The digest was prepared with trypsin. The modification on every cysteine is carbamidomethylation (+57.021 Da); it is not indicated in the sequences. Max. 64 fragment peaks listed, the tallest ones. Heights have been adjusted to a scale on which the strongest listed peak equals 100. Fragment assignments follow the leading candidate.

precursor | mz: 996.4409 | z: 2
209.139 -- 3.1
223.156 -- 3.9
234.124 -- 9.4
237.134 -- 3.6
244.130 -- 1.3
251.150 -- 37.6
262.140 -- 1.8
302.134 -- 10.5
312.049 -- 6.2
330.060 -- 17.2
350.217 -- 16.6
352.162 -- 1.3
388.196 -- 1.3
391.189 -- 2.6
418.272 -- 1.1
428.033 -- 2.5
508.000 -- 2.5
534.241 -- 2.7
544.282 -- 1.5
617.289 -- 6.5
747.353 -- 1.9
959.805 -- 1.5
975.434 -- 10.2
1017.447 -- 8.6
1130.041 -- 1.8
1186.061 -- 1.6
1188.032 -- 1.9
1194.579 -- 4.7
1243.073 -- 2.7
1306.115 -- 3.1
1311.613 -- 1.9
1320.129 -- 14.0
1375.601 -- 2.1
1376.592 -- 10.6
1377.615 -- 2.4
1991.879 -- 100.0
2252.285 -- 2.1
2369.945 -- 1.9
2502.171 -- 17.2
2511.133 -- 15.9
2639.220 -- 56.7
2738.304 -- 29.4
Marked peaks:
- 391.189: y3
- 617.289: y5
- 975.434: y8
- 544.282: b4
- 1017.447: b8
- 1375.601: b11
- 1991.879: precursor
Candidate sequences:
* [-17.0265]-QLYRPTCDQTEPESER: probable
Formula: C82H126N24O32S; Mass error: -0.9 ppm; Share of listed intensity explained: 31%; Order taken from the database: Q1-R4, P5-D8, Q9-E11, P12-E13, S14-R16